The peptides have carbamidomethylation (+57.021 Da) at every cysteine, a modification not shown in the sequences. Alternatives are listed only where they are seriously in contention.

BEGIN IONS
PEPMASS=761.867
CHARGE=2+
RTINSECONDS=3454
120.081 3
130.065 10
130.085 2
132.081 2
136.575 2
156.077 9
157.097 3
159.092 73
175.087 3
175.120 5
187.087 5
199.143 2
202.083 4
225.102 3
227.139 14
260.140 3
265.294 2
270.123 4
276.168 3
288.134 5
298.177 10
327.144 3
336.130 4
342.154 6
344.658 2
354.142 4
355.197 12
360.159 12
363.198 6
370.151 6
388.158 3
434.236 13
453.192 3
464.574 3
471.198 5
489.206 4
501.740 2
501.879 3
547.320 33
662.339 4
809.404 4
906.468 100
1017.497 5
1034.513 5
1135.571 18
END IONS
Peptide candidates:
  [Carbamyl]-GTWTQPFDLASTR (very strong, 99%)
Modifications: carbamylation on the N-terminus | Chemical formula: C67H99N19O22 | Theoretical neutral mass: 1521.7212 Da | Backbone bonds with an ion: 11 of 12 | Protein: Corticosteroid-binding globulin (SERPINA6, P08185) | Protein positions: 205-217 | Protein's organism: Homo sapiens | Stretches of unproven order: G1-T2
Labelled peaks: Imm-F 120.08, Imm-W 159.09, y_1 175.12, b_2 202.08, TW-28 internal 260.14, TW-18 internal 270.12, y_2 276.17, TW internal 288.13, y_3 363.20, b_3-18 370.15, b_3 388.16, y_4 434.24, b_4-18 471.20, b_4 489.21, y_5 547.32, y_6 662.34, y_7 809.40, y_8 906.47, y_9-17 1017.50, y_9 1034.51, y_10 1135.57

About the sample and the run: Species of origin: Homo sapiens. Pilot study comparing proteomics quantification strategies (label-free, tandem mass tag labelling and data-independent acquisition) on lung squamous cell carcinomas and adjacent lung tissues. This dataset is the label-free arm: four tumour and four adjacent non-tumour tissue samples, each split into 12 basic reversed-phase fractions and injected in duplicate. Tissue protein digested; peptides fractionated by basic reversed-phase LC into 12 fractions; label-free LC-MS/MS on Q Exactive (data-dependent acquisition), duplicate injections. enzyme=trypsin. Fragmented by HCD.